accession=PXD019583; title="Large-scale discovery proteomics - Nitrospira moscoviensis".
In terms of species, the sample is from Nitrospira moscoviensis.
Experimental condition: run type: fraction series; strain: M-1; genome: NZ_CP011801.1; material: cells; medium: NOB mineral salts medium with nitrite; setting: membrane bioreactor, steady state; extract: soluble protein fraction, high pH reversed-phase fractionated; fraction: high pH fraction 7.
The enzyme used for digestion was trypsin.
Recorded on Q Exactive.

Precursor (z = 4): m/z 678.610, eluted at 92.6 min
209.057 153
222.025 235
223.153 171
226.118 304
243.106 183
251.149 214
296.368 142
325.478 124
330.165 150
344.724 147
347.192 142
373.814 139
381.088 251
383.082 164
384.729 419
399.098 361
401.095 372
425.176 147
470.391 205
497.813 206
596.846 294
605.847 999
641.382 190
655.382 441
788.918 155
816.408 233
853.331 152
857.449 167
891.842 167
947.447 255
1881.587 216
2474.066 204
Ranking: {"HLGPIHLLLTDVVMPQMSGPEVAEK": "probable, 90%"}
Elemental formula: C121H199N31O35S2 | Calculated mass: 2710.4186 Da | Share of listed intensity explained: 50% | Bond coverage: 8 of 24 | Precursor neutral mass: 2710.411 Da
Ion assignments: 347.192 -> y3 | 816.408 -> y8 | 947.447 -> y9 | 251.149 -> b2 | 384.729 -> b7++ | 497.813 -> b9++ | 605.847 -> b11++ | 655.382 -> b12++ | 330.165 -> y3-NH3 | 596.846 -> b11-H2O++ | 223.153 -> a2 | 226.118 -> int PQ